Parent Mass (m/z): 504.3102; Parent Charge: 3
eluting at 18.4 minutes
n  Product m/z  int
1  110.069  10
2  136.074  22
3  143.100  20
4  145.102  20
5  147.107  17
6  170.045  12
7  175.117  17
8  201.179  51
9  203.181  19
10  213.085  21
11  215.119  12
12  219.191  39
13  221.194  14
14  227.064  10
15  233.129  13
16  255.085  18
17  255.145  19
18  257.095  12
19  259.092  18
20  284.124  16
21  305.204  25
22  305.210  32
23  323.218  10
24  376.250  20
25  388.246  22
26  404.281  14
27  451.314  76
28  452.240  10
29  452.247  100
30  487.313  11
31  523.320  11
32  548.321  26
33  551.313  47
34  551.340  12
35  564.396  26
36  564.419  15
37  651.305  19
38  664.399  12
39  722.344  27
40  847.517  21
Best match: [iTRAQ8plex]-M[Oxidation]VIPDALK[iTRAQ8plex] (99%)
Formula: C54[13C]14H119N15[15N]2O18S
Monoisotopic mass: 1509.9050 Da
Precursor mass error: +2.5 ppm
Share of listed intensity explained: 38%
Bond coverage: 5 of 7
Neutral mass: 1509.909 Da
Interpreted peaks: 284.124 int. PDA, 305.210 cleaved tag, 451.314 y1, 452.247 b1, 487.313 b2-CH4SO, 523.320 a2, 551.313 b2, 564.396 y2, 664.399 b3, 847.517 y5

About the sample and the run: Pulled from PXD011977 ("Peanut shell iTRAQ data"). The sample comes from Arachis hypogaea. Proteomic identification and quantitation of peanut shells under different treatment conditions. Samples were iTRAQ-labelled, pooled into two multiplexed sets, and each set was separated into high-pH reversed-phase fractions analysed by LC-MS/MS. Recorded for this sample: run type: fraction series; material: shell; extract: high-pH reversed-phase peptide fraction; itraq channels: mixed treatment conditions. The protein sample was treated with trypsin for digestion. Instrument for these spectra: TripleTOF 5600.